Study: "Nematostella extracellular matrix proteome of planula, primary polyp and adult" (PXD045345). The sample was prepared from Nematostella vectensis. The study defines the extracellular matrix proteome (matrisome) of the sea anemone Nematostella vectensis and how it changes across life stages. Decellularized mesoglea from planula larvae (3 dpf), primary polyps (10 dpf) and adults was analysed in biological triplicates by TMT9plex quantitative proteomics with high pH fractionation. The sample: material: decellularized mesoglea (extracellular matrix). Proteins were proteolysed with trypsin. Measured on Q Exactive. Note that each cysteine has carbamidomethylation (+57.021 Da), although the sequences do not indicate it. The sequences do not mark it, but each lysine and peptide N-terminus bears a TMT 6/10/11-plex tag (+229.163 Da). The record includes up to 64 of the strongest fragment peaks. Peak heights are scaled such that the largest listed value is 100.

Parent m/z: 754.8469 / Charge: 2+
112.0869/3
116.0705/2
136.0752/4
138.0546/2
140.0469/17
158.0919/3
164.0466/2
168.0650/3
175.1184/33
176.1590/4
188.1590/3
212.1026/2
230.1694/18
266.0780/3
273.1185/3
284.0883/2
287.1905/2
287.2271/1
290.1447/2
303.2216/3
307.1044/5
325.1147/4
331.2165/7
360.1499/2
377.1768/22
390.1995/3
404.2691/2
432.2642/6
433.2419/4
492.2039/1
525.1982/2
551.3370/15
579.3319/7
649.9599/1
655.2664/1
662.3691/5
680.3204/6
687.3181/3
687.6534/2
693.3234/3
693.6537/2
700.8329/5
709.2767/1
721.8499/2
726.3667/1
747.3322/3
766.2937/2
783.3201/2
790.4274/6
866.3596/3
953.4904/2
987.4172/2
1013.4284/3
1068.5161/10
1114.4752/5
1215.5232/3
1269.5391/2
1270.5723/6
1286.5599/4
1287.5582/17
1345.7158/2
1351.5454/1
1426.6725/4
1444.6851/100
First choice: TTFM(+15.99)QYDSDR (99%)
Modifications: oxidation on M4 | Chemical formula: C61[13C]4H98N15[15N]O23S | Theoretical neutral mass: 1507.6816 Da | Matched intensity: 44% | Cleavages seen: 9 of 9 | From protein: EF-hand domain-containing protein (NEMVEDRAFT_v1g81972, A7RI54) | Neutral mass: 1507.679 Da | Stretches of unproven order: none
Fragment annotation:
112.0869/3 <imm R-NH3>
116.0705/2 <n/a>
136.0752/4 <imm Y>
138.0546/2 <n/a>
140.0469/17 <n/a>
158.0919/3 <y(1)-NH3>
164.0466/2 <n/a>
168.0650/3 <n/a>
175.1184/33 <y(1)>
176.1590/4 <n/a>
188.1590/3 <n/a>
212.1026/2 <n/a>
230.1694/18 <cleaved tag>
266.0780/3 <n/a>
273.1185/3 <y(2)-NH3>
284.0883/2 <n/a>
287.1905/2 <n/a>
287.2271/1 <n/a>
290.1447/2 <y(2)>
303.2216/3 <a(1)>
307.1044/5 <n/a>
325.1147/4 <n/a>
331.2165/7 <b(1)>
360.1499/2 <y(3)-NH3>
377.1768/22 <y(3)>
390.1995/3 <n/a>
404.2691/2 <a(2)>
432.2642/6 <b(2)>
433.2419/4 <n/a>
492.2039/1 <y(4)>
525.1982/2 <n/a>
551.3370/15 <a(3)>
579.3319/7 <b(3)>
649.9599/1 <n/a>
655.2664/1 <y(5)>
662.3691/5 <b(4)-CH4SO>
680.3204/6 <n/a>
687.3181/3 <n/a>
687.6534/2 <n/a>
693.3234/3 <n/a>
693.6537/2 <n/a>
700.8329/5 <n/a>
709.2767/1 <n/a>
721.8499/2 <n/a>
726.3667/1 <b(4)>
747.3322/3 <n/a>
766.2937/2 <y(6)-NH3>
783.3201/2 <y(6)>
790.4274/6 <b(5)-CH4SO>
866.3596/3 <y(7)-CH4SO>
953.4904/2 <b(6)-CH4SO>
987.4172/2 <n/a>
1013.4284/3 <y(8)-CH4SO>
1068.5161/10 <b(7)-CH4SO>
1114.4752/5 <y(9)-CH4SO>
1215.5232/3 <n/a>
1269.5391/2 <n/a>
1270.5723/6 <b(9)-CH4SO>
1286.5599/4 <n/a>
1287.5582/17 <n/a>
1345.7158/2 <n/a>
1351.5454/1 <n/a>
1426.6725/4 <n/a>
1444.6851/100 <n/a>